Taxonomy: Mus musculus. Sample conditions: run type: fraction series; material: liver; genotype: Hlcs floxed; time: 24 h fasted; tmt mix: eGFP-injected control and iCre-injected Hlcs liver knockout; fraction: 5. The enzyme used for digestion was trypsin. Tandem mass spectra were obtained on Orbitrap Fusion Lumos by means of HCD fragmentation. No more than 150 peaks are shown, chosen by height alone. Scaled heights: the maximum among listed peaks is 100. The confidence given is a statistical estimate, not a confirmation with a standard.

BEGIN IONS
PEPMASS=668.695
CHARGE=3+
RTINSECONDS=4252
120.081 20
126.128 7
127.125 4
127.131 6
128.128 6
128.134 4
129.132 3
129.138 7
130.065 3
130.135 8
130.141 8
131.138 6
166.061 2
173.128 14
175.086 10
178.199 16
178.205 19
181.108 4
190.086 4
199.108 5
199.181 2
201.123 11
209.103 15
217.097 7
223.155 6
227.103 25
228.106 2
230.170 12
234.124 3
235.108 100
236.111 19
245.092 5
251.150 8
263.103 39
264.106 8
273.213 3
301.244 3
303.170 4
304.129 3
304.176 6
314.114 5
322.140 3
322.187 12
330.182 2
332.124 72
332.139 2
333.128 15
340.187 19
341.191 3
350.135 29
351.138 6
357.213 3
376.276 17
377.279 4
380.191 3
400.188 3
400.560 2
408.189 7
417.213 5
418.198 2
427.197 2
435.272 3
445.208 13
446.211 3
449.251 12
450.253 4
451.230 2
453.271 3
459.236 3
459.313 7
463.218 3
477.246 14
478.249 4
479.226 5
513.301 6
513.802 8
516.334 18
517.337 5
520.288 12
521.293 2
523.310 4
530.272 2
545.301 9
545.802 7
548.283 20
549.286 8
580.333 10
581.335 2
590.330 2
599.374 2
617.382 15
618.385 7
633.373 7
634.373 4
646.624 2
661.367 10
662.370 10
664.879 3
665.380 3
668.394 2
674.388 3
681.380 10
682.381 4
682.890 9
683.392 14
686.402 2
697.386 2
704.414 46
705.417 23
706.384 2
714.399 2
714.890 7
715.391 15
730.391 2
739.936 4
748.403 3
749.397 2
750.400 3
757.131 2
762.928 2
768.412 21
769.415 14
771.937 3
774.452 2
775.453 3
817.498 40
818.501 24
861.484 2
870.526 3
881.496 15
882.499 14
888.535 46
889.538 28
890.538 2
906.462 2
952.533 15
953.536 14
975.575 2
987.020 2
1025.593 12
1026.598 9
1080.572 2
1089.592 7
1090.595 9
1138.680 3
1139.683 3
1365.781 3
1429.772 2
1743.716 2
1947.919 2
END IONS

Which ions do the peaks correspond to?
120.081 = F immonium | 126.128 = reporter | 127.125 = reporter | 127.131 = reporter | 128.128 = reporter | 128.134 = reporter | 129.132 = reporter | 129.138 = reporter | 130.135 = reporter | 130.141 = reporter | 131.138 = reporter | 230.170 = tag ion | 235.108 = a2 | 236.111 = a2 isotope | 245.092 = b2-H2O | 263.103 = b2 | 264.106 = b2 isotope | 322.140 = a3 | 322.187 = int. LHA | 332.124 = b3-H2O | 333.128 = b3-H2O isotope | 340.187 = int. LPE | 341.191 = int. LPE isotope | 350.135 = b3 | 351.138 = b3 isotope | 376.276 = y1 | 377.279 = y1 isotope | 380.191 = int. ELH | 435.272 = int. LHAL | 445.208 = b4-H2O | 446.211 = b4-H2O isotope | 451.230 = int. ELHA | 453.271 = int. LLPE | 459.313 = y2-CH4SO | 463.218 = b4 | 477.246 = int. PELH | 478.249 = int. PELH isotope | 513.301 = y8-CH4SO++ | 516.334 = y3-CH4SO | 517.337 = y3-CH4SO isotope | 523.310 = y2 | 545.301 = y8++ | 545.802 = y8++ isotope | 548.283 = int. PELHA | 549.286 = int. PELHA isotope | 580.333 = y3 | 581.335 = y3 isotope | 617.382 = y4-CH4SO | 618.385 = y4-CH4SO isotope | 661.367 = int. PELHAL | 681.380 = y4 | 682.381 = y4 isotope | 682.890 = y11-CH4SO++ | 683.392 = y11-CH4SO++ isotope | 704.414 = y5-CH4SO | 705.417 = y5-CH4SO isotope | 714.890 = y11++ | 750.400 = y5-H2O | 768.412 = y5 | 769.415 = y5 isotope | 817.498 = y6-CH4SO | 818.501 = y6-CH4SO isotope | 881.496 = y6 | 882.499 = y6 isotope | 888.535 = y7-CH4SO | 889.538 = y7-CH4SO isotope | 890.538 = y7-CH4SO 2nd isotope | 952.533 = y7 | 953.536 = y7 isotope | 1025.593 = y8-CH4SO | 1026.598 = y8-CH4SO isotope | 1089.592 = y8 | 1090.595 = y8 isotope | 1138.680 = y9-CH4SO | 1139.683 = y9-CH4SO isotope

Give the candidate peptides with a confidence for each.
DFSLLPELHALSTGM[Oxidation]K[TMT6plex]
Probability: 99%

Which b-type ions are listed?
b2, b3 and b4.

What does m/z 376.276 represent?
Assignment for m/z 376.276: y1, i.e. the last residue (K), charge 1+.